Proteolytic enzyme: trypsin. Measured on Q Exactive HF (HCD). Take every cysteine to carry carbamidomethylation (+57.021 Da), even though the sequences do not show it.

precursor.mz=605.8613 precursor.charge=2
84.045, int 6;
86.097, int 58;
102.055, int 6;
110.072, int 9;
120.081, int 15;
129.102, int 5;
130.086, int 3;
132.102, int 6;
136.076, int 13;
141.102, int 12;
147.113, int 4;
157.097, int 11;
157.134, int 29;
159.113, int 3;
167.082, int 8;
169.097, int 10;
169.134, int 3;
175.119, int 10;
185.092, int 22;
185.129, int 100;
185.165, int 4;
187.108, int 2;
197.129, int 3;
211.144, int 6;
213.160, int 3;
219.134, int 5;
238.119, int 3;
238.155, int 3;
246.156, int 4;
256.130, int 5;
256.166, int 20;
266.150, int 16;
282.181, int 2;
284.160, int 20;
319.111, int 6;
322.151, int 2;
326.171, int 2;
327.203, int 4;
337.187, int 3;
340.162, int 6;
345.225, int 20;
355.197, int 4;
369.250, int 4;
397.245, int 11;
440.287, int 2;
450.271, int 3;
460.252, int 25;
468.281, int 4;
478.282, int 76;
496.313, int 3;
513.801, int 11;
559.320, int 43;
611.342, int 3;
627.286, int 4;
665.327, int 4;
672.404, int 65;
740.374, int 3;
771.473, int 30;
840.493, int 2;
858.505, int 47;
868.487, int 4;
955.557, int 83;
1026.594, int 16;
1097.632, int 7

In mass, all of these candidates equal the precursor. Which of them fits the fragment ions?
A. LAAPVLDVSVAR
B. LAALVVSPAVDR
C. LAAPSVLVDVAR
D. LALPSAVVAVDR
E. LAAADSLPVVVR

Candidate C, LAAPSVLVDVAR.

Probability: 99%
Interpreted peaks:
mz,ion
86.097,imm. L/I
141.102,internal-AP-CO
157.097,internal-PS-CO
157.134,a(2)+
159.113,internal-SV-CO
167.082,internal-PS-H2O
169.097,internal-AP
175.119,y(1)+
185.092,internal-PS
185.129,b(2)+
185.165,internal-VL-CO
187.108,internal-SV
213.160,internal-VL
238.119,internal-APS-H2O
238.155,b(3)-H2O+
246.156,y(2)+
256.130,internal-APS
256.166,b(3)+
266.150,internal-PSV-H2O
284.160,internal-PSV
345.225,y(3)+
355.197,internal-APSV
397.245,internal-PSVL
460.252,y(4)+
478.282,y(9)++
496.313,internal-PSVLV
513.801,y(10)++
559.320,y(5)+
611.342,internal-PSVLVD
672.404,y(6)+
771.473,y(7)+
840.493,y(8)-H2O+
858.505,y(8)+
955.557,y(9)+
1026.594,y(10)+
1097.632,y(11)+